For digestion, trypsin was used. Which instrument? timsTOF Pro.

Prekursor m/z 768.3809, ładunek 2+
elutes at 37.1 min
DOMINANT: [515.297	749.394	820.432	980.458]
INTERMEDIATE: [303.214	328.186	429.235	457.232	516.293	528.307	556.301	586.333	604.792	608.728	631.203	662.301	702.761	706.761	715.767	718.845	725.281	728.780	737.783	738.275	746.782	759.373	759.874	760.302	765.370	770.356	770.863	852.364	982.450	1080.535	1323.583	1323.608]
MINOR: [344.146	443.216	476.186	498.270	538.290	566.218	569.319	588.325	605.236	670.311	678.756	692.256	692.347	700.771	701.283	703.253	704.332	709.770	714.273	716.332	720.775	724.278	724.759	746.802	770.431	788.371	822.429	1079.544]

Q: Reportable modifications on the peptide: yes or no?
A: Yes, this peptide has carbamidomethylation on C6.

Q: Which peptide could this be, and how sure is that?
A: VLDEVC[+57.0215]AYAPDRK
Match confidence: very strong
Close rivals: none

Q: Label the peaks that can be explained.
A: 980.458 is y8+, 820.432 is y7+, 515.297 is y4+, 749.394 is y6+, 457.232 is b4+, 662.301 is y11++, 586.333 is y5+, 528.307 is a5+, 759.874 is parent-NH3++, 604.792 is y10++, 1323.608 is y11+, 718.845 is y12++, 556.301 is b5+, 328.186 is b3+, 759.373 is parent-H2O++, 429.235 is a4+, 303.214 is y2+, 344.146 is int(DEV), 716.332 is b6+, 498.270 is y4-NH3+, 1079.544 is y9+, 538.290 is b5-H2O+